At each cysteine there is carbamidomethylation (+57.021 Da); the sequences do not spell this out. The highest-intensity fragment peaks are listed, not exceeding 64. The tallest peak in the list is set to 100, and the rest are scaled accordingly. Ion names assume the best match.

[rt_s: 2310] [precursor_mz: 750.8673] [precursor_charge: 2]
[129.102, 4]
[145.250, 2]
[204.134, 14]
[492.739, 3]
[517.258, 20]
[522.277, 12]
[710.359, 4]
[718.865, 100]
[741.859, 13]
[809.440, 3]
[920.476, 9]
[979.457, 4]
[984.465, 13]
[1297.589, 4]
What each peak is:
| m/z | ion |
|---|---|
| 129.102 | y1-H2O |
| 204.134 | y2 |
| 492.739 | b8++ |
| 517.258 | y5 |
| 522.277 | b4 |
| 718.865 | precursor-CH4SO++ |
| 741.859 | precursor-H2O++ |
| 920.476 | b8-CH4SO |
| 979.457 | y9 |
| 984.465 | b8 |
| 1297.589 | b11 |
First choice: (fo)-LSHRPAFM(ox)PSEGK
Estimated probability: 30%
Other candidates: LS(fo)HRPAFM(ox)PSEGK (confidence 5%)
Observed mass: 1499.720 Da

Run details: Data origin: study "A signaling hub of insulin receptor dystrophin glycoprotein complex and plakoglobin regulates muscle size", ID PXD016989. Source species: Mus musculus. Anion exchange (Resource Q) peak fraction of mouse muscle plakoglobin complexes; SDS-PAGE, in-gel reduction, carbamidomethylation, trypsin digestion; C18 reverse-phase nanoLC, Q Exactive Plus, positive mode, top-10 HCD. Experimental condition: extract: anion exchange (Resource Q) protein complex fraction, SDS-PAGE lane in-gel digest. The protease here was trypsin. MS2 fragmentation method: HCD.